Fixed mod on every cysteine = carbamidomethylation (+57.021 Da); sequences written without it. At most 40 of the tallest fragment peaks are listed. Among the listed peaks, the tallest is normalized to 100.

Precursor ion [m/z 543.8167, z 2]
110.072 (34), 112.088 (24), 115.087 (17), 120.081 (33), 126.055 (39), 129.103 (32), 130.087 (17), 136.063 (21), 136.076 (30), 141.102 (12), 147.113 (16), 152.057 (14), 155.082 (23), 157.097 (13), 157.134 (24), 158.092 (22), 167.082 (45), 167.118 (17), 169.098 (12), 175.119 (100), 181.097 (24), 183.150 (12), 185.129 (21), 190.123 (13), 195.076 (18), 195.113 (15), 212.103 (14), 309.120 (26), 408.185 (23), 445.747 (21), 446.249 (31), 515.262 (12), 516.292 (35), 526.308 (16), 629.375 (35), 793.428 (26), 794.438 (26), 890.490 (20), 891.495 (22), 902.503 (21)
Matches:
1. LASSVLGVGQR (0.90)
Chemical formula: C46H83N15O15
Precursor error: -0.4 ppm
Explained intensity: 31%
Backbone bonds with an ion: 4 of 10
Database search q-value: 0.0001
Source protein: Ribosomal protein L19 (NCU05804, Q7S5N9)
Position in protein: 10-20
Organism: Neurospora crassa
Order not shown by the fragments: L1-A2, S3-V5, G7-Q10
What each peak is: 175.119: y1; 516.292: y5; 629.375: y6; 902.503: y9; 185.129: b2; 158.092: y1-17; 167.118: b2-18; 157.134: a2; 112.088: imm. R-17

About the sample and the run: Organism(s): Neurospora crassa. The sample: strain: FGSC 2489; genotype: wild type; medium: Vogel's salts, pre-grown on 2% sucrose; treatment: D-xylose; dose: 2 mM; time: 2 minute; extract: IMAC phosphopeptide enrichment. The sample was digested using trypsin. The data come from Q Exactive.